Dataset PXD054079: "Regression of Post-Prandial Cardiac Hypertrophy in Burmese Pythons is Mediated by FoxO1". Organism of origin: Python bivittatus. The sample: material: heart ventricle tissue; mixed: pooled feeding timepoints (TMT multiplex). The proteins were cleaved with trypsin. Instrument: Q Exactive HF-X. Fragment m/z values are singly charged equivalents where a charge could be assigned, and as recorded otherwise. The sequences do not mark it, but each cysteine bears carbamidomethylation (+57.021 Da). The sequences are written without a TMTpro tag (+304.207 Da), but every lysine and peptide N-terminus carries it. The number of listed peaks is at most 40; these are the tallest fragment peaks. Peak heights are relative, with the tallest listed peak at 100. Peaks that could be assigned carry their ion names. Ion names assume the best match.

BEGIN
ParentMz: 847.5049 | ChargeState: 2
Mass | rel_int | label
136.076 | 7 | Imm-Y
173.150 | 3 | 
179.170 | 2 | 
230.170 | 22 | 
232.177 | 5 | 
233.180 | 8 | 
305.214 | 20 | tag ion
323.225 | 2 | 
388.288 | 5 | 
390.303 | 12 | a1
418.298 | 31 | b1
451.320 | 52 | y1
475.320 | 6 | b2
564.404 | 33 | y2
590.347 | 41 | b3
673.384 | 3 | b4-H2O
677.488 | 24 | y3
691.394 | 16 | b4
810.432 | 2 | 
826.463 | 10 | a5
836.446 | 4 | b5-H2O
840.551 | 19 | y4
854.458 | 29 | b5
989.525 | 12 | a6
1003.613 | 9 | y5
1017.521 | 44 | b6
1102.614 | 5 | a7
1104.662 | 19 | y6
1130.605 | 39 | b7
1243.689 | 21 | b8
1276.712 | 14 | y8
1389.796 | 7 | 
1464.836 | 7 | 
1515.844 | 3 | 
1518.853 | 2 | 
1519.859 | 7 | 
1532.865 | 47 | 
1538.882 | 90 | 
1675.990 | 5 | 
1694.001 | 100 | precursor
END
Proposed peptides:
1. LGDTYYLLK: 99%
Elemental formula: C68[13C]14H130N12[15N]4O21 | Monoisotopic mass: 1692.9948 Da | Intensity explained: 72% | Cleavages seen: 8 of 8 | Measured neutral mass: 1692.995 Da